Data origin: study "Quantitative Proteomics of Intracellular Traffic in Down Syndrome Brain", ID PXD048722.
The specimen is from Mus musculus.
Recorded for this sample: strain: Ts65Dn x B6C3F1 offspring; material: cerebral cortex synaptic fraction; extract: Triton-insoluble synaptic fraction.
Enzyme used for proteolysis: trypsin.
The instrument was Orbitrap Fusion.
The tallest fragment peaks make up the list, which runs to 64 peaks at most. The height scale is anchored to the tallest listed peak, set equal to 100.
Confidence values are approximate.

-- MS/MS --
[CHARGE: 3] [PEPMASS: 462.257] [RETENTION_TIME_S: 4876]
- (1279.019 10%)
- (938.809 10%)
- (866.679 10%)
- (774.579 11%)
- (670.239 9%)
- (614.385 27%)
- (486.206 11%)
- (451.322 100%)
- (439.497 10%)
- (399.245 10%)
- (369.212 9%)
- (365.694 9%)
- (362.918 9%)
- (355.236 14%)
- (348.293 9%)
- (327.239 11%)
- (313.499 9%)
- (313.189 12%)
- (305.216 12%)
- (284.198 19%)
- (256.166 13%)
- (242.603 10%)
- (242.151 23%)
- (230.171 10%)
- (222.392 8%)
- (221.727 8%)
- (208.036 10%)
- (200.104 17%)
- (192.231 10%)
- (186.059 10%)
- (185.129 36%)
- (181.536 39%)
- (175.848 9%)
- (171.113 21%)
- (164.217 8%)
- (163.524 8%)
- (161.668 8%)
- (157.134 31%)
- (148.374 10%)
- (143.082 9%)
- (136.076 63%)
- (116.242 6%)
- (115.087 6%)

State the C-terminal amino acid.
It is lysine (K).

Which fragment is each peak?
| m/z | ion |
|---|---|
| 115.087 | int. AA-CO |
| 136.076 | immonium Y |
| 143.082 | int. AA |
| 157.134 | a2 |
| 171.113 | int. AV |
| 185.129 | b2 |
| 200.104 | int. AQ |
| 242.151 | int. AVA |
| 284.198 | b3 |
| 305.216 | whole tag |
| 313.189 | int. AVAA |
| 327.239 | a4 |
| 355.236 | b4 |
| 451.322 | y1 |
| 614.385 | y2 |

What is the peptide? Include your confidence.
IAVAAQNCYK(+304.21) (prob. 0.99)

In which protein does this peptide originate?
Triosephosphate isomerase (Tpi1, P17751), residues 60 to 69.

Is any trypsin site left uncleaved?
No missed sites.

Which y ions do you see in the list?
y1 and y2.